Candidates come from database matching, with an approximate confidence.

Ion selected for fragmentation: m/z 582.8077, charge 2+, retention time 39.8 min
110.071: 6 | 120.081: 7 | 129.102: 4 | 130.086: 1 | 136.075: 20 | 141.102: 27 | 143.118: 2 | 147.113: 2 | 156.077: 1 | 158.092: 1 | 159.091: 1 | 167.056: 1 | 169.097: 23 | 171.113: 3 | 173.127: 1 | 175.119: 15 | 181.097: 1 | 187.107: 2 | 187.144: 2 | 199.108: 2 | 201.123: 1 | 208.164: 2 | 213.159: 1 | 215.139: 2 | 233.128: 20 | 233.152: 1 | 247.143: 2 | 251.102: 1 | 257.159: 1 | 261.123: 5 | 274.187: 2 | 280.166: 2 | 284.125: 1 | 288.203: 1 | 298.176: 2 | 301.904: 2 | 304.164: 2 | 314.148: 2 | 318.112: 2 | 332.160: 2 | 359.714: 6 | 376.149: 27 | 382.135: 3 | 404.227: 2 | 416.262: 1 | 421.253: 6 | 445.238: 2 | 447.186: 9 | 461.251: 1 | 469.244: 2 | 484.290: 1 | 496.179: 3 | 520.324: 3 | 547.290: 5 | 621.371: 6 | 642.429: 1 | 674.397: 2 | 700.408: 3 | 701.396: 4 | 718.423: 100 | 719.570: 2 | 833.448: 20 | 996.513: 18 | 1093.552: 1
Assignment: APYDPTVFVR
Confidence in the match: very strong
Chemical formula: C55H81N13O15; Matched intensity: 87%; Bonds covered: 9 of 9; Precursor neutral mass: 1163.601 Da
Peaks accounted for: y1 at 175.119, y2 at 274.187, y3 at 421.253, y4 at 520.324, y5 at 621.371, y6 at 718.423, y6(2+) at 359.714, y7 at 833.448, y8 at 996.513, y9(2+) at 547.290, b2 at 169.097, b3 at 332.160, b4 at 447.186, y1-NH3 at 158.092, y2-NH3 at 257.159, y3-NH3 at 404.227, y6-H2O at 700.408, y6-NH3 at 701.396, b3-H2O at 314.148, a2 at 141.102, a3 at 304.164, int(PT-CO) at 171.113, int(TV-CO) at 173.127, int(PT-H2O) at 181.097, int(PT) at 199.108, int(TV) at 201.123, int(PY-CO) at 233.128, int(VF) at 247.143, int(PY) at 261.123, int(PTV-H2O) at 280.166, int(PTV) at 298.176, int(PYD) at 376.149, immonium F at 120.081, immonium Y at 136.075

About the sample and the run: Proteins were digested with trypsin. Instrument: Q Exactive, HCD.